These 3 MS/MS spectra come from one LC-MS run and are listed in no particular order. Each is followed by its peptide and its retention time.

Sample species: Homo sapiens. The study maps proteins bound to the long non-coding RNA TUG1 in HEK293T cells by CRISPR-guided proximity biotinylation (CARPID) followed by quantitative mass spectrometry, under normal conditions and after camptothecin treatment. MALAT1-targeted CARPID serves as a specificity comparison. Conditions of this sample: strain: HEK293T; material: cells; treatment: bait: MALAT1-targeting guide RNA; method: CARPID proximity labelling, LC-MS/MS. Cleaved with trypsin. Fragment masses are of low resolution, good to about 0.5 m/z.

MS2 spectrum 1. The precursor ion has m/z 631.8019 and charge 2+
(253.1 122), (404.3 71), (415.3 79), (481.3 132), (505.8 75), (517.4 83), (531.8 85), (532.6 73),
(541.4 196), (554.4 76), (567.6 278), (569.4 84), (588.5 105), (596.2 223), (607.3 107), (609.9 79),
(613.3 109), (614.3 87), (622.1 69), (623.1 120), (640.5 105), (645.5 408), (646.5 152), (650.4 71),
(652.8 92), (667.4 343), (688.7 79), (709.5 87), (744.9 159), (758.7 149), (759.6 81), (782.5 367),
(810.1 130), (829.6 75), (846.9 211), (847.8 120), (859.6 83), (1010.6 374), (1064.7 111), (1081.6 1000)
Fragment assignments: 1081.6: b9, 1010.6: b8, 782.5: b6, 667.4: b5, 596.2: y5, 481.3: y4, 253.1: y2, 623.1: parent-H2O^2+, 709.5: y6, 554.4: b4, 650.4: b5-NH3
Assignment: LYYNLDDIAY - confident, 99%
RT: 45.3 min

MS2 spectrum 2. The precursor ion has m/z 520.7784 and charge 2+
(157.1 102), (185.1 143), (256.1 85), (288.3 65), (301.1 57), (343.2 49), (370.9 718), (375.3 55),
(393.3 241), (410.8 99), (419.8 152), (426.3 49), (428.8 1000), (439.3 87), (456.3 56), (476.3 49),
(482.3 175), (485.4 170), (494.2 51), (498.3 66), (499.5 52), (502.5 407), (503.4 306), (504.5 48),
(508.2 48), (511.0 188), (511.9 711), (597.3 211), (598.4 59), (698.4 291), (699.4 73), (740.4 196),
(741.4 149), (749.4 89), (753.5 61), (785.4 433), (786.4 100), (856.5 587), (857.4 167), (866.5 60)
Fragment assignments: 428.8: y8^2+, 511.9: parent-H2O^2+, 856.5: y8, 785.4: y7, 698.4: y6, 393.3: y7^2+, 597.3: y5, 482.3: y4, 485.4: y9^2+, 857.4: y8 iso1, 419.8: y8-H2O^2+, 185.1: b2, 157.1: a2 or y1-H2O, 786.4: y7 iso1, 256.1: b3, 699.4: y6 iso1, 288.3: y2, 753.5: b8, 866.5: b9, 476.3: y9-H2O^2+, 426.3: b5-H2O, 343.2: b4
Assignment: ALASTDGHLR - confident, 99%
RT: 15.2 min

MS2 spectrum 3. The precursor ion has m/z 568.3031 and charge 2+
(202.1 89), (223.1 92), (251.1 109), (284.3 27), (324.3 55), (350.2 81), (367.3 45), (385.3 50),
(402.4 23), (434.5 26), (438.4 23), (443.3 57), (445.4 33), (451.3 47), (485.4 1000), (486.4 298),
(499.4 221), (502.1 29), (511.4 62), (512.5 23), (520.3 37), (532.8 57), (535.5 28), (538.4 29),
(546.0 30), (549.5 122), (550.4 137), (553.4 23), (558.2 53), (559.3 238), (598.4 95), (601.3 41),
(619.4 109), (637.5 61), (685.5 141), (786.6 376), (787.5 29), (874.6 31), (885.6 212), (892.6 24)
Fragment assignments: 786.6: y8, 559.3: parent-H2O^2+, 499.4: y5, 885.6: y9, 685.5: y7, 619.4: b6-H2O, 251.1: b2, 598.4: y6, 223.1: a2, 350.2: b3, 637.5: b6, 443.3: y9^2+, 385.3: y4-NH3, 451.3: b4, 520.3: b5-H2O, 874.6: b9-H2O, 538.4: b5, 787.5: y8 iso1, 892.6: b9, 402.4: y4
Assignment: SYVTSVPSAPK - confident, 99%
RT: 23.7 min